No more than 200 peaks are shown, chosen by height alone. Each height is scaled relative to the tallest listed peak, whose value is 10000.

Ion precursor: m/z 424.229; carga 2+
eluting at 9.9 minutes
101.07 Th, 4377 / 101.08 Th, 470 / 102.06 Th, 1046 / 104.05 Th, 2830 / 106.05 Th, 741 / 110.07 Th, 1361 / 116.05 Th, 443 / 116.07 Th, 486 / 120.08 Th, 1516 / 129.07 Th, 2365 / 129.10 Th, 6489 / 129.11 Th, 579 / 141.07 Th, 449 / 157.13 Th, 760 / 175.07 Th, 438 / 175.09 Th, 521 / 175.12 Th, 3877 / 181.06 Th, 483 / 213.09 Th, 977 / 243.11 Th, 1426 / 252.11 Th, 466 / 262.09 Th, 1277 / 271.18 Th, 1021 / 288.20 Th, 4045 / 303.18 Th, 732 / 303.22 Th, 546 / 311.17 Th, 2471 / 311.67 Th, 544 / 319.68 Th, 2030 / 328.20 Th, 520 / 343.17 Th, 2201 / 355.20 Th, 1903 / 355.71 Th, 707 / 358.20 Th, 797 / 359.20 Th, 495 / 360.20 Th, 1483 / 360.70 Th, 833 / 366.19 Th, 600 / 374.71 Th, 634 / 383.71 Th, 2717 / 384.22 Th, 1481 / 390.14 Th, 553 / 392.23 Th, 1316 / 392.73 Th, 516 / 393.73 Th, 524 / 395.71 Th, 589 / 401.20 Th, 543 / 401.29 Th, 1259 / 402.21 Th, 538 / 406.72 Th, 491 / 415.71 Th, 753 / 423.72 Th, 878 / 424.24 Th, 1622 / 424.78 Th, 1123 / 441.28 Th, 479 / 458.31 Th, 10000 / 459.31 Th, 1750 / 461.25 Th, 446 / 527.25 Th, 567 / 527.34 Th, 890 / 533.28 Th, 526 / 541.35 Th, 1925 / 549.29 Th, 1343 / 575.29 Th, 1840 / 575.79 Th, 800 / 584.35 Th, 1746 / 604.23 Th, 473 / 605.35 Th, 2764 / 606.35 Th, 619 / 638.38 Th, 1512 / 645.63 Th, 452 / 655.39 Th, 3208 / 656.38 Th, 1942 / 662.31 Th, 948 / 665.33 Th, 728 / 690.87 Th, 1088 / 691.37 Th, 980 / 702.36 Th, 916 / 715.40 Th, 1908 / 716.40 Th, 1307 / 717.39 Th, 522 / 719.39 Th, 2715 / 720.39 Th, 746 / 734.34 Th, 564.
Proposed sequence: GANM[+15.9949]GILR - 99%
Calculated mass: 846.4382 Da
Intensity explained: 48%
Source protein: Ribonucleoside-diphosphate reductase (DEACI_0682, A0A8S0VVS0)
Location: 176-183
Protein's organism: Acididesulfobacillus acetoxydans
Precursor neutral mass: 846.443 Da
Residues whose order the peaks leave open: none
Marked peaks: 458.31 = y4 | 101.07 = a2 | 288.20 = y2 | 175.12 = y1 | 655.39 = y6-CH4SO | 104.05 = immonium M | 605.35 = y5 | 719.39 = y6 | 129.07 = b2 | 541.35 = y5-CH4SO | 459.31 = y4 13C | 360.20 = y6^2 | 243.11 = b3 | 392.23 = p-CH4SO^2 | 262.09 = int NM[+15.9949] | 401.29 = y3 | 271.18 = y2-NH3 | 702.36 = y6-NH3 | 360.70 = y6^2 13C | 415.71 = p-NH3^2 | 720.39 = y6 13C | 303.18 = y5^2 | 606.35 = y5 13C | 395.71 = y7^2 | 129.11 = immonium R | 390.14 = b4 | 328.20 = y6-CH4SO^2 | 392.73 = p-CH4SO^2 13C | 441.28 = y4-NH3

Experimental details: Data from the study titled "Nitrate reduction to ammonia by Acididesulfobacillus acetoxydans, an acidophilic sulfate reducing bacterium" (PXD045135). Species of origin: Acididesulfobacillus acetoxydans. The sample: strain: DSM 29876; material: cells; medium: anoxic basal medium with glycerol and yeast extract; time: mid-exponential phase; treatment: sulfate as electron acceptor (20 mM sulfate). The protein sample was treated with trypsin for digestion. Acquisition details: instrument Orbitrap Exploris 480, fragmentation HCD.